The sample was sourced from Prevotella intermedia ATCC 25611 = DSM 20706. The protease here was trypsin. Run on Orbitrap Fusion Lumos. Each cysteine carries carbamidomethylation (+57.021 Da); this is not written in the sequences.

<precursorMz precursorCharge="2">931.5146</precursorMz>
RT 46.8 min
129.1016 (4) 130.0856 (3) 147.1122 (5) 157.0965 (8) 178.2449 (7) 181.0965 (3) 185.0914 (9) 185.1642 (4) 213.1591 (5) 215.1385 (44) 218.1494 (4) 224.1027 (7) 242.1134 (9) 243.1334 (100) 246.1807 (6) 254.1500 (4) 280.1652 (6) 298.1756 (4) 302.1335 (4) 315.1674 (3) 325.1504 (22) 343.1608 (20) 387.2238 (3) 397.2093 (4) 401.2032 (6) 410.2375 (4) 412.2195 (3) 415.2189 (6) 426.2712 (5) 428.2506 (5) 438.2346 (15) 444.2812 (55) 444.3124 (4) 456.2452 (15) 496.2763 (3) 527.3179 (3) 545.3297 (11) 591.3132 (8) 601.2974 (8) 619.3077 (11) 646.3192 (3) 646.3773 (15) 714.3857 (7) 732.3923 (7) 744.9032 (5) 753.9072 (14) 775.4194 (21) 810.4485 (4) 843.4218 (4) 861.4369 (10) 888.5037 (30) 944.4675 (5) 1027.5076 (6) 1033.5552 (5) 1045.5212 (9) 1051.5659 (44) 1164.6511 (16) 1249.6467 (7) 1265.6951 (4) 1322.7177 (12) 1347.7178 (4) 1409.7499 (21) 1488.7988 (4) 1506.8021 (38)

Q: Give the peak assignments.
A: y1-H2O = 129.1016 | y1-NH3 = 130.0856 | y1 = 147.1122 | internal-PS-CO = 157.0965 | internal-PS = 185.0914 | a2 = 215.1385 | internal-PSG-H2O = 224.1027 | internal-PSG = 242.1134 | b2 = 243.1334 | y2 = 246.1807 | internal-IPS-H2O = 280.1652 | internal-IPS = 298.1756 | internal-PSGT = 343.1608 | internal-TTPT = 401.2032 | y4-H2O = 426.2712 | y4 = 444.2812 | internal-PSGTI = 456.2452 | y5-H2O = 527.3179 | y5 = 545.3297 | internal-PSGTIY = 619.3077 | y6 = 646.3773 | y14-H2O^2+ = 744.9032 | y14^2+ = 753.9072 | y7 = 775.4194 | y15^2+ = 810.4485 | y8 = 888.5037 | y9-H2O = 1033.5552 | y9 = 1051.5659 | y10 = 1164.6511 | y11 = 1265.6951 | y12 = 1322.7177 | y13 = 1409.7499 | y14-H2O = 1488.7988 | y14 = 1506.8021

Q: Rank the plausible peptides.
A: LEIPSGTIYLETTPTVK - 99%

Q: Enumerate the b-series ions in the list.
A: b2.